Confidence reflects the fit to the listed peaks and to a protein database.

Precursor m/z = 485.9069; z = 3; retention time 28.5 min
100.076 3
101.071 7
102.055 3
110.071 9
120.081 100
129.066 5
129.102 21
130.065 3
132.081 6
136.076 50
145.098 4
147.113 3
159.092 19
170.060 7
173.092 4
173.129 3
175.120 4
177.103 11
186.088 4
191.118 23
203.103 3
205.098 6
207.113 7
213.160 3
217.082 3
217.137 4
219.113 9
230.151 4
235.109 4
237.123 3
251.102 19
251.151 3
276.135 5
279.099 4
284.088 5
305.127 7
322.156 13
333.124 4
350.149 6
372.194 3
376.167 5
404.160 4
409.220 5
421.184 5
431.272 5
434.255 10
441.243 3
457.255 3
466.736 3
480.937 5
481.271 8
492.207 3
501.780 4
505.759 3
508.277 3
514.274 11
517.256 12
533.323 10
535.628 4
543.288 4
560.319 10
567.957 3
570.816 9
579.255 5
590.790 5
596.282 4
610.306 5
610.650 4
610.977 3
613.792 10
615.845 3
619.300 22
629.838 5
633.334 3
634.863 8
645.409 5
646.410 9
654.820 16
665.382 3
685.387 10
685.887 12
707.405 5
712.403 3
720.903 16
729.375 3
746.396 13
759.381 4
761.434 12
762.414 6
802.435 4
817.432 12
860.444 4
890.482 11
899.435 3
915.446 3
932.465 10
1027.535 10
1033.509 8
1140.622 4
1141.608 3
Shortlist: {"FAGFTDAWERQK": "99%"}
Modifications: none | Monoisotopic mass: 1454.6943 Da | Precursor mass error: +3.2 ppm | Explained intensity: 40% | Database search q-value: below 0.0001 | Precursor neutral mass: 1454.699 Da
Marked peaks: imm. Q at 101.071; imm. E at 102.055; imm. F at 120.081; y1-H2O at 129.102; y1 at 147.113; imm. W at 159.092; a2 at 191.118; b2 at 219.113; b3 at 276.135; y6²⁺ at 409.220; y3 at 431.272; y7²⁺ at 466.736; y8²⁺ at 517.256; y4-NH3 at 543.288; y4 at 560.319; y9²⁺ at 590.790; y10²⁺ at 619.300; y11²⁺ at 654.820; y5-NH3 at 729.375; y5 at 746.396; y6 at 817.432; y7 at 932.465; y8 at 1033.509
Likely also present: WYATGQDYATKLHEDLVMRK, charge 5, m/z 485.85; its peaks: b2 at 350.149; y3 at 434.255; y4 at 533.323; b5 at 579.255; y5 at 646.410; y6 at 761.434; y7 at 890.482; y8 at 1027.535; y9 at 1140.622

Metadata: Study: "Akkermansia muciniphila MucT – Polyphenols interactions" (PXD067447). The specimen is from Akkermansia muciniphila ATCC BAA-835. Sample conditions: strain: MucT (ATCC BAA-835); material: cells; medium: basal medium; treatment: vehicle control; time: 12 h. Digestion was done with trypsin. Data were collected with HCD fragmentation on Orbitrap Exploris 480.